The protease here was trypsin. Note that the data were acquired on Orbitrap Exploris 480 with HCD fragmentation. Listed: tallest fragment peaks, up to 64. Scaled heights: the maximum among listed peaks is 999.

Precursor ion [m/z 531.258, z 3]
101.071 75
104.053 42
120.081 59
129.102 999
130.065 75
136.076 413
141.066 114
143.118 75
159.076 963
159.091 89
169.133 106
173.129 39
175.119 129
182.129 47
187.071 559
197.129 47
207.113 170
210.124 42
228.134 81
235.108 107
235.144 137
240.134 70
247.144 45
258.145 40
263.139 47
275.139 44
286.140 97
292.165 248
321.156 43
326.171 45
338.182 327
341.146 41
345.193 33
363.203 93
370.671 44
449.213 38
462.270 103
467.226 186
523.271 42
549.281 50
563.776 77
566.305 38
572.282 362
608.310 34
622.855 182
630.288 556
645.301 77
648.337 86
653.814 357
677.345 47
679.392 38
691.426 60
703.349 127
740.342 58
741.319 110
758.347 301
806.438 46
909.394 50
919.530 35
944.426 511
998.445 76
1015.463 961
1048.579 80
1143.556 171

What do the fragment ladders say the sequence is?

Precursor record: m/z 531.258 | charge 3+ | neutral mass 1590.752 Da.

y series read C-terminus first; origin at water plus a proton (19.018):
y1 175.119: +156.101 = R
y2 338.182: +163.063 = Y
y3 467.226: +129.044 = E
y4 630.288: +163.062 = Y
y5 758.347: +128.059 = Q
y6 944.426: +186.079 = W
y7 1015.463: +71.037 = A
y8 1143.556: +128.093 = K
Step from the last y ion to MH+: 448.20 = a stretch of undetermined residues

For the b series, read from the N-terminus and start from a proton (1.007):
b ion 187.071: +186.064 = a gap that may be W, or A + D, or E + G (this step gives no order)
b ion 286.140: +99.069 = V
b ion 648.337: +362.197 = a stretch of undetermined residues

Across the two ladders, b 286.140 to the complement of y 1143.556: 163.07 = Y

Sequence with mass gaps: <gap 186.064>VYKAWQYEYR.

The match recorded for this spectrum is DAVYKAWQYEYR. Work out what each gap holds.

186.064 Da is DA, whose residues add up to 186.064.
Its calculated mass is 1590.747 Da, and the precursor gives 1590.752.

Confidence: 99%
Interpreted peaks:
175.119 → y1 +R
338.182 → y2 +Y
467.226 → y3 +E
630.288 → y4 +Y
758.347 → y5 +Q
944.426 → y6 +W
1015.463 → y7 +A
1143.556 → y8 +K
572.282 → y8++
653.814 → y9++ +Y
703.349 → y10++ +V
187.071 → b2 +DA
286.140 → b3 +V
648.337 → b6 +YKA
321.156 → y2-NH3
449.213 → y3-H2O
740.342 → y5-H2O
741.319 → y5-NH3
370.671 → y5-H2O++
998.445 → y7-NH3
645.301 → y9-NH3++
159.076 → a2
258.145 → a3
235.144 → internal VY-CO
263.139 → internal VY
292.165 → internal YK
363.203 → internal YKA
462.270 → internal AVYK
549.281 → internal YKAW
101.071 → Imm-Q
136.076 → Imm-Y
159.091 → Imm-W